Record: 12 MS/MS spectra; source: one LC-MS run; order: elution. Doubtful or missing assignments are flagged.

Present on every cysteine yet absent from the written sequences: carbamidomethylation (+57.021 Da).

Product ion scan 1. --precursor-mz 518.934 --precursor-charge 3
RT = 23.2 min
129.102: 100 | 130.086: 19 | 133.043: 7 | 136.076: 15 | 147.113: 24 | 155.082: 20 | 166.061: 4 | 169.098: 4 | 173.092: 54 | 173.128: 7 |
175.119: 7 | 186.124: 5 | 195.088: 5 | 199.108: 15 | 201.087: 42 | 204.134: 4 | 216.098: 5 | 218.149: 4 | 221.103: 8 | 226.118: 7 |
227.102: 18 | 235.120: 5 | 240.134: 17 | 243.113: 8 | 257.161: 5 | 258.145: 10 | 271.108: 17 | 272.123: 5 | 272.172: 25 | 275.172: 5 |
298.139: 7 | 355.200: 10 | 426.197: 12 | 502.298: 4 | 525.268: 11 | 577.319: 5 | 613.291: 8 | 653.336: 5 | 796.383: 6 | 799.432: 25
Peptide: AEAEPEKPAEQVQK as its M+1 isotope
Estimated probability: 0.99
Alternatives: none found
Order not shown by the fragments: A1-E2, P5-K7, P8-E10, Q11-V12
Ions assigned:
129.10,y1-18
130.09,y1-17
147.11,y1
173.09,a2
201.09,b2
257.16,y2-18
258.15,y2-17
272.12,b3
275.17,y2
298.14,int AEP
355.20,int PEK
426.20,int PAEQ
502.30,y4
525.27,int PAEQV
577.32,y10^2+
799.43,y7

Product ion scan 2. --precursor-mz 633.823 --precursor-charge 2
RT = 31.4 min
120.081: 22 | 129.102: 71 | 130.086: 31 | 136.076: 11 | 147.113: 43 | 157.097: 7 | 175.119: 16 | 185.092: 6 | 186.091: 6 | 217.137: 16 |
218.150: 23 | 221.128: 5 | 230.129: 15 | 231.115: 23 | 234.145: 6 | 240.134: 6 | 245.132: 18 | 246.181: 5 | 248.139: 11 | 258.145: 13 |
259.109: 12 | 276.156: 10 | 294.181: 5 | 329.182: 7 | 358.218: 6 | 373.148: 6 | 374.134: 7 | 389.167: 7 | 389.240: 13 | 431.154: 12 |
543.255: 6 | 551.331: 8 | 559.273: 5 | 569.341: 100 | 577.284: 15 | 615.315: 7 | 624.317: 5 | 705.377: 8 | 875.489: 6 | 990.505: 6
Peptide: QFDGLKTEEAK as its M+1 isotope
Estimated probability: 0.99
Alternatives: none found
Order not shown by the fragments: Q1-F2, G4-L5, T7-E9
Ions assigned:
120.08,Imm-F
129.10,y1-18
130.09,y1-17
147.11,y1
218.15,y2
248.14,a2
259.11,b2-17
329.18,y3-18
373.15,b3-18
374.13,b3-17
431.15,b4-17
543.26,b5-18
559.27,y5-18
577.28,y5
624.32,parent-18^2+
705.38,y6
875.49,y8
990.51,y9

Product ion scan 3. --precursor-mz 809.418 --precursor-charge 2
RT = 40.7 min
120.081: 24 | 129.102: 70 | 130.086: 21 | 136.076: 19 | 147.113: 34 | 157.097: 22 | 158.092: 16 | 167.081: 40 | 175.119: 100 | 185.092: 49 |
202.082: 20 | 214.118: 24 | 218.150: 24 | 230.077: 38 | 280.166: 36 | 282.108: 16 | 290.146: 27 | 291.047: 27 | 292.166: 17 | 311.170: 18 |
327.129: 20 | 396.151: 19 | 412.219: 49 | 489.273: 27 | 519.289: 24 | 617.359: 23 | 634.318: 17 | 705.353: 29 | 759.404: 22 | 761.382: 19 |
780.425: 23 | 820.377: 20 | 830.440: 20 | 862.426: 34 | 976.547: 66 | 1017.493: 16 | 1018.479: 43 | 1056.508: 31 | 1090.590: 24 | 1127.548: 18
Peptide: NDPSLNPVYKEAAAK as its M+1 isotope
Estimated probability: 0.99
Alternatives: none found
Order not shown by the fragments: N1-D2, S4-L5, P7-V8, K10-A13
Ions assigned:
129.10,y1-18
130.09,y1-17
136.08,Imm-Y
147.11,y1
202.08,a2
214.12,int AAA
218.15,y2
230.08,b2
311.17,int NPV
327.13,b3
396.15,b4-18
412.22,int PSLN
617.36,y6
780.43,y7
820.38,b8-17
976.55,y9
1090.59,y10

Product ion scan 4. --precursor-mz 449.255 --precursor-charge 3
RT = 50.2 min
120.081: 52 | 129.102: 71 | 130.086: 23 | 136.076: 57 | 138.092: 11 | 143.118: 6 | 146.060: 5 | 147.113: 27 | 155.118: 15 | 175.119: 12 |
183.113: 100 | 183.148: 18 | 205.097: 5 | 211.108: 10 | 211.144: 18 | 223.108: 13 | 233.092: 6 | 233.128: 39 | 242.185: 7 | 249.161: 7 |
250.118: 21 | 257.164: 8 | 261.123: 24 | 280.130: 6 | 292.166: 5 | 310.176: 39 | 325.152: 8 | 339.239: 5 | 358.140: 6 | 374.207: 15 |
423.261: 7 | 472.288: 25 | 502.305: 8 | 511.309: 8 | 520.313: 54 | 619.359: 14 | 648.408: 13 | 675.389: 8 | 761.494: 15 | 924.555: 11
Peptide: LCDRLAIINAGK as its M+2 isotope
Estimated probability: 0.45
Alternatives: none found
Ions assigned:
129.10,y1-18
130.09,y1-17
138.09,y3^2+
147.11,y1
502.31,y5

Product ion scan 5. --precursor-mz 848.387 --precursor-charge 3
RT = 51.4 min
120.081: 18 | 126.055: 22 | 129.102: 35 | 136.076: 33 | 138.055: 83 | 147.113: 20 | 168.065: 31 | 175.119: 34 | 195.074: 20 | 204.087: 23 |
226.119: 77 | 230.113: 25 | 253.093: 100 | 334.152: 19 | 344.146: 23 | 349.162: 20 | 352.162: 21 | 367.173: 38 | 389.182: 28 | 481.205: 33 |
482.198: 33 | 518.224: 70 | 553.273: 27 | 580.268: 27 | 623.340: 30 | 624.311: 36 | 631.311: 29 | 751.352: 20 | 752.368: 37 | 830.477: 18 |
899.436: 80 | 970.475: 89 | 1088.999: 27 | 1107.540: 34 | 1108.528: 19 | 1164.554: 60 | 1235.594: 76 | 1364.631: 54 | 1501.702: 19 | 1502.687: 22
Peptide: TQHDVEVMTHEAGHAFQAYQSR as its M+1 isotope
Estimated probability: 0.99
Alternatives: none found
Order not shown by the fragments: T1-Q2, V5-T9, Y19-S21
Ions assigned:
120.08,Imm-F
136.08,Imm-Y
175.12,y1
230.11,b2
253.09,int HD
344.15,int DVE
349.16,b3-18
352.16,int HDV
367.17,b3
481.21,int HDVE
482.20,b4
553.27,y4
624.31,y5
751.35,y13^2+
752.37,y6
899.44,y7
970.48,y8
1107.54,y9
1164.55,y10
1235.59,y11
1364.63,y12
1501.70,y13

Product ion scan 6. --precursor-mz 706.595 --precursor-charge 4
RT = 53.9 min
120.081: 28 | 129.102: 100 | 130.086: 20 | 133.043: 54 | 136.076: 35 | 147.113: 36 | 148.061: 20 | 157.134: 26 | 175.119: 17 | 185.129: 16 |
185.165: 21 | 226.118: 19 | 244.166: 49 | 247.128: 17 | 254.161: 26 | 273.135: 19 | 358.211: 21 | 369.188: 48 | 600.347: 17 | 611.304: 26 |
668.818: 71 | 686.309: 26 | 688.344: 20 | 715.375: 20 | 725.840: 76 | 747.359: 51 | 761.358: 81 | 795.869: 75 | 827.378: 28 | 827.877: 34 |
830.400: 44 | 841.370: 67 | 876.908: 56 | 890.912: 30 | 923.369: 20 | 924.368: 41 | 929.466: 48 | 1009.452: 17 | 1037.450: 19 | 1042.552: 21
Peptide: RPDGTYIRFDDNACVIVDDNKNPK as its M+1 isotope
Estimated probability: 0.99
Alternatives: none found
Order not shown by the fragments: R1-P2, G4-D10, N20-K21
Ions assigned:
120.08,Imm-F
129.10,y1-18
130.09,y1-17
133.04,Imm-C(cam)
136.08,Imm-Y
147.11,y1
244.17,y2
254.16,b2
358.21,y3
369.19,b3
600.35,y5
611.30,b10^2+
668.82,b11^2+
715.38,y6
725.84,b12^2+
761.36,b13^2+
830.40,y7
841.37,b14^2+
890.91,b15^2+
929.47,y8
1042.55,y9

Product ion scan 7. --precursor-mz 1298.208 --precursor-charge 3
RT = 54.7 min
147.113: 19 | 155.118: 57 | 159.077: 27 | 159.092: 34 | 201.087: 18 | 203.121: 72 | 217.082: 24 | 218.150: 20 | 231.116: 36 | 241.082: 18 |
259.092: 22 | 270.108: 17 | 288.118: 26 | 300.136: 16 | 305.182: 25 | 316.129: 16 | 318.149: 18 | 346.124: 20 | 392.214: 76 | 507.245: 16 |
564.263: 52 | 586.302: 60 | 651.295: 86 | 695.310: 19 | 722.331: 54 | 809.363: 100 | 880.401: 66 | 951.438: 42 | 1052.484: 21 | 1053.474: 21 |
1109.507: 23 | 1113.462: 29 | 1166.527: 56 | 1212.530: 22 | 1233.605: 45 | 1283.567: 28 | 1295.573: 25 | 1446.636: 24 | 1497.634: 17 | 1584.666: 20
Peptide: VMSAEASDGAGHVAYWEASEEESSDEGGTAASASGDSSAK as its M+2 isotope
Estimated probability: 0.99
Alternatives: none found
Order not shown by the fragments: V1-M2, A4-H12, W16-E22, S24-D25
Ions assigned:
147.11,y1
159.08,int SA
159.09,Imm-W
201.09,int AE
203.12,a2
217.08,int SE
218.15,y2
231.12,b2
241.08,int EE-18
259.09,int EE
270.11,int SAE-18
288.12,int SAE
300.14,b3-18
305.18,y3
316.13,int WE
318.15,b3
346.12,int SEE
392.21,y4
507.25,y5
564.26,y6
651.30,y7
722.33,y8
809.36,y9
880.40,y10
951.44,y11
1052.48,y12
1109.51,y13
1113.46,b12
1166.53,y14
1212.53,b13
1283.57,b14
1295.57,y15
1446.64,b15
1497.63,y17
1584.67,y18

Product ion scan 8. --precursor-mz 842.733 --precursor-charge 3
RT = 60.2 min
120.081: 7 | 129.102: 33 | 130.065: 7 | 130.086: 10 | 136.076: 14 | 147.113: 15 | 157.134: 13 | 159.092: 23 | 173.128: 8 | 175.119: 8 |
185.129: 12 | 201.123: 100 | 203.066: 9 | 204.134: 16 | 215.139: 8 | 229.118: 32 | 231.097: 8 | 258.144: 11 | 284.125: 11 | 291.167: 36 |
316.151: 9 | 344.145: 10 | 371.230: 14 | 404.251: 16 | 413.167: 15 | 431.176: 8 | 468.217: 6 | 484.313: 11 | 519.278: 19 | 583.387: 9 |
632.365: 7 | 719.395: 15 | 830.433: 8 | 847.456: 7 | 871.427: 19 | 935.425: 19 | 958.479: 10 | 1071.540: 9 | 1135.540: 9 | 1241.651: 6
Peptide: DIDSVQM(ox)TNKESWQQSIDISGK as its M+1 isotope
Estimated probability: 0.85
Alternatives: DIDSVQMTNKESW(ox)QQSIDISGK as its M+1 isotope [0.15]
Order not shown by the fragments: D1-I2, V5-Q14
Ions assigned (first sequence):
129.10,y1-18
130.09,y1-17
147.11,y1
159.09,Imm-W
201.12,a2
203.07,int DS
204.13,y2
229.12,b2
258.14,int KE
291.17,y3
316.15,a3
344.15,b3
404.25,y4
413.17,b4-18
431.18,b4
519.28,y5
632.37,y6
719.40,y7
830.43,y8-17
847.46,y8
958.48,y9-17

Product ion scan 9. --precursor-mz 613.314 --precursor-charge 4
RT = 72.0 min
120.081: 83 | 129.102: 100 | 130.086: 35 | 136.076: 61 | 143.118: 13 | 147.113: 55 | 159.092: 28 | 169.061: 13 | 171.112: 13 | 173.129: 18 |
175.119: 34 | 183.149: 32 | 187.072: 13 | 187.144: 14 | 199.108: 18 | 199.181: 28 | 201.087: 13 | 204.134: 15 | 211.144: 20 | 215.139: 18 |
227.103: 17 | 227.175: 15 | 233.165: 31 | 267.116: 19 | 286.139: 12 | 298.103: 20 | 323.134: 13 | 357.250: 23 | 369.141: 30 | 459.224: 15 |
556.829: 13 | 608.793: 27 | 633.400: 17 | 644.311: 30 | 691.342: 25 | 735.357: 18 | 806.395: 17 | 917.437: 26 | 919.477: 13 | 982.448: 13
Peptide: EGEAIAFHLHEALLPECSSPIK as its M+2 isotope
Estimated probability: 0.60
Alternatives: none found
Ions assigned:
120.08,Imm-F
129.10,y1-18
130.09,y1-17
147.11,y1
169.06,b2-18
187.07,b2
298.10,b3-18
357.25,y3
369.14,b4-18
459.22,y8^2+
608.79,b11-18^2+
644.31,b12-18^2+
691.34,y6
917.44,y8

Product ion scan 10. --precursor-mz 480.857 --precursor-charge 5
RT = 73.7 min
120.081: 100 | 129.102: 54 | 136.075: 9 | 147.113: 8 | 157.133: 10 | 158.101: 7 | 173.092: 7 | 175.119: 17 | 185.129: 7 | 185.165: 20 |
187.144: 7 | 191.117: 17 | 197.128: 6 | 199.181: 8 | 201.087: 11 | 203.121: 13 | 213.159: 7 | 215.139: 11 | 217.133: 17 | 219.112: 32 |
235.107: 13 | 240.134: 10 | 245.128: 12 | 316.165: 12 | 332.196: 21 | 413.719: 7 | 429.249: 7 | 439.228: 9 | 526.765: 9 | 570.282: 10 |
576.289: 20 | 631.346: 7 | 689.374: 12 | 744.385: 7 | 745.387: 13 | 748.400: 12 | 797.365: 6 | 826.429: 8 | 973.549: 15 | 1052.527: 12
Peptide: FALIPFAELEKSPEHLHTYR as its M+2 isotope
Estimated probability: 0.90
Alternatives: none found
Order not shown by the fragments: F1-A2, I4-K11, P13-E14, T18-Y19
Ions assigned:
120.08,Imm-F
136.08,Imm-Y
157.13,int AL-28
173.09,int AE-28
175.12,y1
185.13,int AL
191.12,a2
201.09,int AE
217.13,int PF-28
219.11,b2
245.13,int PF
316.17,int PFA
332.20,b3
413.72,y6^2+
429.25,int IPFA
439.23,y3
526.77,y8^2+
570.28,y9^2+
576.29,y4
689.37,y5
826.43,y6
1052.53,y8

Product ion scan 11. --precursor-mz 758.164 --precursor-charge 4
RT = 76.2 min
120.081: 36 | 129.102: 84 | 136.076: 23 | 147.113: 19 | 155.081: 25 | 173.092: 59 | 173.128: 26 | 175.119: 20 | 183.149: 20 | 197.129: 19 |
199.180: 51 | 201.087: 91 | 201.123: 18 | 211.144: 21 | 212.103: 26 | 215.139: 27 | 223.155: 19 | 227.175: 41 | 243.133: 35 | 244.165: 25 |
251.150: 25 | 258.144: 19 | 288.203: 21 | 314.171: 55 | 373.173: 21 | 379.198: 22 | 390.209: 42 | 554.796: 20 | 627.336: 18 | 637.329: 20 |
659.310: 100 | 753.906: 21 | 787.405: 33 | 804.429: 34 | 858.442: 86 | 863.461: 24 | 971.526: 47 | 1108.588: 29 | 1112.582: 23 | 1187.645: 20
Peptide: AELEALIKEDPLVTGVELHIAKPGDNTR as its M+1 isotope
Estimated probability: 0.90
Alternatives: none found
Order not shown by the fragments: A1-E2, E4-L6, I7-D10, P11-V13, G15-L18, P23-D25, N26-T27
Ions assigned:
155.08,int PG
173.09,a2
173.13,int VT-28
175.12,y1
183.15,int PL-28
199.18,int LI-28
201.09,b2
201.12,int VT
211.14,int PL
215.14,int EL-28
223.16,int LH-28
227.18,int LI
243.13,int EL
251.15,int LH
258.14,int KE
314.17,b3
373.17,int KED
390.21,y3
554.80,y10^2+
627.34,b6
659.31,y6
753.91,y14^2+
787.41,y7
804.43,y15^2+
858.44,y8
971.53,y9
1108.59,y10
1112.58,b10

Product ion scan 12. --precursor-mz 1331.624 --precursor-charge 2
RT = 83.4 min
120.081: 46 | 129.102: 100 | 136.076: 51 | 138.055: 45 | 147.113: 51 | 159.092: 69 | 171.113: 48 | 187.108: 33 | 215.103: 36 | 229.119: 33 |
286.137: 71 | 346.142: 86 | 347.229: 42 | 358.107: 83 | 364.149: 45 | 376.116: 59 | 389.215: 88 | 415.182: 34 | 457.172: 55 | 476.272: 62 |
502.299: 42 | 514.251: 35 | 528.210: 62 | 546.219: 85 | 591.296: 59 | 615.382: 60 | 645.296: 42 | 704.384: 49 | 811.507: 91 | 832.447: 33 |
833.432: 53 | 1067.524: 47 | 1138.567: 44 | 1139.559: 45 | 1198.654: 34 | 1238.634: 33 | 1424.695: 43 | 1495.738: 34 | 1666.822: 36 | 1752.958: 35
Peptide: EMDVAVWYTAAADVASFEIDESLK as its M+2 isotope
Estimated probability: 0.99
Alternatives: none found
Order not shown by the fragments: E1-D3, V4-A5, W7-Y8, T9-V14, S16-F17, S22-L23
Ions assigned:
120.08,Imm-F
129.10,y1-18
136.08,Imm-Y
147.11,y1
159.09,Imm-W
171.11,int VA
187.11,int DV-28
215.10,int DV
229.12,int ID
346.14,int MDV
347.23,y3
358.11,b3-18
364.15,int SFE
376.12,b3
457.17,b4-18
476.27,y4
528.21,b5-18
546.22,b5
591.30,y5
645.30,b6
704.38,y6
833.43,y7
1067.52,y9
1138.57,y10
1666.82,y16

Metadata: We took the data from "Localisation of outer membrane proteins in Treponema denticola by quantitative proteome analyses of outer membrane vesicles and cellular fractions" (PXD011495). Sample from Treponema denticola ATCC 35405. Proteins were cut into peptides with trypsin. These spectra were measured on Q Exactive.